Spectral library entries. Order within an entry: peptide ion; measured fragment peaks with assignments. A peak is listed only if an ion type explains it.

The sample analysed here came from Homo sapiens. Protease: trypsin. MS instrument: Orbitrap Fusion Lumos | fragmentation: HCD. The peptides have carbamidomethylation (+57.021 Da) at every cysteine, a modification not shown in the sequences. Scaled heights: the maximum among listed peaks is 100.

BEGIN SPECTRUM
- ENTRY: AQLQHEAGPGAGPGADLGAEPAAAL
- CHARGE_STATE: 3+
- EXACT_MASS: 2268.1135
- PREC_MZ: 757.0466
# mz | rel_int | Ion
1060.519 | 100 | b(11)
1117.539 | 97 | b(12)
835.407 | 87 | b(8)
240.134 | 81 | PAA internal
203.139 | 75 | y(2)
989.474 | 63 | b(10)
778.382 | 57 | b(7)
226.118 | 54 | AGP internal
914.433 | 51 | b(20)(2+)
311.172 | 49 | PAAA internal
341.145 | 43 | PGAD internal
442.266 | 41 | y(5)
707.349 | 40 | b(6)
814.894 | 38 | b(18)(2+) 13C
840.905 | 35 | b(19)-H2O(2+)
850.412 | 34 | b(19)(2+) 13C
200.103 | 33 | b(2)
814.393 | 31 | b(18)(2+)
242.149 | 28 | LGA internal
559.270 | 28 | b(12)(2+)
905.929 | 26 | b(20)-NH3(2+)
849.909 | 23 | b(19)(2+)
636.310 | 20 | b(14)(2+)
511.251 | 20 | PGADLG internal
441.251 | 20 | b(4)
212.102 | 19 | GPG internal
283.139 | 19 | AGPG internal
805.384 | 19 | b(18)-H2O(2+)
END SPECTRUM
Estimated confidence: 99%

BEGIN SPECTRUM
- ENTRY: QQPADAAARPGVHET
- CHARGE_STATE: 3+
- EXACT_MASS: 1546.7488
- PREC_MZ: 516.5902
# mz | rel_int | Ion
646.323 | 100 | y(13)(2+)
572.797 | 48 | b(12)-H2O(2+)
431.218 | 44 | y(13)(3+)
240.098 | 40 | b(2)-NH3
239.114 | 39 | b(2)-H2O
510.586 | 35 | precursor-H2O(3+)
231.097 | 27 | y(2)-H2O
1123.547 | 24 | y(11)
637.318 | 24 | y(13)-H2O(2+)
597.797 | 24 | y(12)(2+)
284.124 | 22 | PAD internal
504.765 | 22 | y(10)(2+)
257.124 | 22 | b(2)
641.326 | 20 | b(13)-H2O(2+)
562.278 | 20 | y(11)(2+)
639.309 | 20 | y(6)
386.167 | 19 | y(3)
937.484 | 16 | y(9)
141.102 | 16 | PA-CO internal
1194.583 | 15 | y(12)
1008.522 | 14 | y(10)
866.447 | 13 | y(8)
169.097 | 13 | PA internal
355.162 | 9 | PADA internal
267.109 | 9 | HE internal
522.230 | 8 | b(5)-H2O
425.214 | 7 | b(4)
795.410 | 6 | y(7)
426.199 | 6 | PADAA internal
710.358 | 6 | y(14)(2+)
END SPECTRUM
Estimated confidence: 99%

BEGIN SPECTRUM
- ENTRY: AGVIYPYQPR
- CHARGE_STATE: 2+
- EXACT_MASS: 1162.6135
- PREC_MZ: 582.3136
# mz | rel_int | Ion
660.347 | 100 | y(5)
823.410 | 73 | y(6)
228.134 | 31 | b(3)
936.494 | 23 | y(7)
330.677 | 14 | y(5)(2+)
313.224 | 11 | a(4)
341.219 | 10 | b(4)
136.076 | 7 | immonium Y
476.287 | 6 | a(5)
412.212 | 6 | y(6)(2+)
272.172 | 6 | y(2)
175.119 | 5 | y(1)
200.139 | 4 | a(3)
563.294 | 4 | y(4)
504.282 | 3 | b(5)
292.130 | 3 | YQ internal
END SPECTRUM
Estimated confidence: 99%

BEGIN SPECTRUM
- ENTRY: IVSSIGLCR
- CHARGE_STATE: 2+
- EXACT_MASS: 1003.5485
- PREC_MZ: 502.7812
# mz | rel_int | Ion
792.404 | 100 | y(7)
185.165 | 49 | a(2)
505.256 | 22 | y(4)
213.160 | 20 | b(2)
175.119 | 10 | y(1)
705.372 | 10 | y(6)
891.473 | 9 | y(8)
143.118 | 8 | IG-CO internal
618.340 | 7 | y(5)
201.124 | 5 | SI internal
830.441 | 4 | b(8)
173.128 | 4 | SI-CO internal
369.214 | 4 | b(4)-H2O
171.113 | 3 | IG internal
187.108 | 3 | VS internal
END SPECTRUM
Estimated confidence: 99%

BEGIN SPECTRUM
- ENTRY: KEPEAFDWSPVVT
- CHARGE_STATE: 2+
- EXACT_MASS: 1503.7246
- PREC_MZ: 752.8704
# mz | rel_int | Ion
1090.483 | 100 | b(9)
1287.605 | 85 | b(11) 13C
1286.603 | 82 | b(11)
1072.472 | 65 | b(9)-H2O
219.134 | 63 | y(2)
201.123 | 35 | y(2)-H2O
159.092 | 35 | immonium W
296.197 | 31 | PVV internal
240.134 | 30 | b(2)-H2O
594.272 | 27 | b(10)(2+)
560.235 | 25 | PEAFD internal
415.255 | 24 | y(4)
817.374 | 23 | b(7)
1003.449 | 18 | b(8)
284.161 | 17 | SPV internal
702.346 | 16 | b(6)
298.140 | 15 | PEA internal
746.314 | 15 | PEAFDW internal
555.276 | 15 | b(5)
258.145 | 13 | b(2)
585.265 | 13 | b(10)-H2O(2+)
484.240 | 9 | b(4)
END SPECTRUM
Estimated confidence: 99%